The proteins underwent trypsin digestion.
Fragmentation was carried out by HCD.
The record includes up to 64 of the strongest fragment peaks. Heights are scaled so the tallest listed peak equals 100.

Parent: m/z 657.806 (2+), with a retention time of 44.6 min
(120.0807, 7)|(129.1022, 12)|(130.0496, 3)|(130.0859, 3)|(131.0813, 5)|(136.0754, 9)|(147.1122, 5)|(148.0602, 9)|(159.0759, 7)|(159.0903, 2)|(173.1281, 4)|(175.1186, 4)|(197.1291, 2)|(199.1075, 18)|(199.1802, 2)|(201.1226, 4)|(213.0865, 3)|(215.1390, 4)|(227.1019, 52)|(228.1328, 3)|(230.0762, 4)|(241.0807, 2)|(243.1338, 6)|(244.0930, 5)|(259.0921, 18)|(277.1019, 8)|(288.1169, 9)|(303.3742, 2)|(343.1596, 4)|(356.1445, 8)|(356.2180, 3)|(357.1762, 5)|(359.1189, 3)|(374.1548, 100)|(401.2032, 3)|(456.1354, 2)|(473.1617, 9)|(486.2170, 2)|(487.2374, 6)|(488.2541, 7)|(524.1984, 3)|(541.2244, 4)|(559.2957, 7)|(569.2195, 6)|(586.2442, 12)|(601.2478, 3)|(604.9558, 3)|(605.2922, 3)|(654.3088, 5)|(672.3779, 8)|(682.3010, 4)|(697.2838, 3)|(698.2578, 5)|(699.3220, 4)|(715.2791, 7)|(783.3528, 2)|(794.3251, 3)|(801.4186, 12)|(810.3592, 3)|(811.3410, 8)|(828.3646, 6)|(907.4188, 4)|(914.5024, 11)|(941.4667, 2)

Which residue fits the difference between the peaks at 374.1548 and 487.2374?
The two peaks differ by 113.0826; this matches leucine or isoleucine (L/I), residue mass 113.0841.

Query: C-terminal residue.
Glutamate (E)

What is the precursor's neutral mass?
Using (m/z − 1.00728) × 2, the mass is 1313.597 Da.

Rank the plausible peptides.
INDNEIEIPEE, very high

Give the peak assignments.
148.0602	y1
277.1019	y2
374.1548	y3
487.2374	y4
228.1328	b2
343.1596	b3
586.2442	b5
699.3220	b6
828.3646	b7
130.0496	y1-18
259.0921	y2-18
356.1445	y3-18
569.2195	b5-17
682.3010	b6-17
810.3592	b7-18
811.3410	b7-17
199.1075	internal-PE-28
215.1390	internal-EI-28
227.1019	internal-PE
230.0762	internal-ND
243.1338	internal-EI
244.0930	internal-NE
356.2180	internal-IEI
357.1762	internal-NEI
359.1189	internal-DNE
473.1617	internal-NDNE
486.2170	internal-NEIE

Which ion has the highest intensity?
Peak at m/z 374.1548, assigned y3: the last 3 residues (PEE), charge 1+.

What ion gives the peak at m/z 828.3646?
m/z 828.3646 = b7; the first 7 residues (INDNEIE), charge 1+.

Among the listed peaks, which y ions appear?
y1, y2, y3 and y4.

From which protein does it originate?
Large ribosomal subunit protein uL11 (Rpl12, A0A2B4SW62), residues 155 to 165.